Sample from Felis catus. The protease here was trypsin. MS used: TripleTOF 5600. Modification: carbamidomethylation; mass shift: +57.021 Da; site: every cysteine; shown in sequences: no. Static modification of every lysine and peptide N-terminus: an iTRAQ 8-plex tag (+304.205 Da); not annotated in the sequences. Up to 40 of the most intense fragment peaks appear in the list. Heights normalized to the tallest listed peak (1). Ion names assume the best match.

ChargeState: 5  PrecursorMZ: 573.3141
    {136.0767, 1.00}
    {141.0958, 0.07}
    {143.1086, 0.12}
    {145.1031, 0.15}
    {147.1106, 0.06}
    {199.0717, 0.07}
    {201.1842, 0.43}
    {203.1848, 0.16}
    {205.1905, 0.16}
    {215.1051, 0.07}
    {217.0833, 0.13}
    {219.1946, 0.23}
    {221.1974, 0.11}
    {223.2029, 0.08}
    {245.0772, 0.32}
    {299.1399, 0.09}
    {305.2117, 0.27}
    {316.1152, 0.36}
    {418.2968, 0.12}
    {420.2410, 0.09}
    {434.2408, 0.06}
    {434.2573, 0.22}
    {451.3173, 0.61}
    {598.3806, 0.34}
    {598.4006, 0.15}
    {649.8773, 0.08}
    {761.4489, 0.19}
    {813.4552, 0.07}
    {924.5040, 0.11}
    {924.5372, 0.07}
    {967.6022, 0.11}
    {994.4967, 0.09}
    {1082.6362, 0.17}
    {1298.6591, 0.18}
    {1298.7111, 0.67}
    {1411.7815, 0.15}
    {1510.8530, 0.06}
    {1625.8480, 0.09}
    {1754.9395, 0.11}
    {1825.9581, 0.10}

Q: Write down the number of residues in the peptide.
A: 16 residues long.

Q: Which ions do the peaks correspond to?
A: 451.3173 (y1 +K), 598.3806 (y2 +F), 761.4489 (y3 +Y), 924.5040 (y4 +Y), 434.2573 (b1 +E), 967.6022 (b3 +TK), 1082.6362 (b4 +D), 1298.7111 (b6 +TD), 1411.7815 (b7 +I), 1510.8530 (b8 +V), 813.4552 (b9++ +D), 1754.9395 (b10 +E), 1825.9581 (b11 +A), 199.0717 (int. DT-H2O), 217.0833 (int. DT), 245.0772 (int. DE), 316.1152 (int. DEA), 136.0767 (imm Y), 305.2117 (whole tag)

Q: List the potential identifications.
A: {"ETKDTDIVDEAIYYFK": "very high, 99%"}

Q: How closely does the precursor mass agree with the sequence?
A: Calculated m/z 573.3166 implies an error of -4.4 ppm.

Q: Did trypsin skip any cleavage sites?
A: The sequence shows 1: after K3.

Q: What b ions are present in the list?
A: b1, b3, b4, b6, b7, b8, b9, b10 and b11.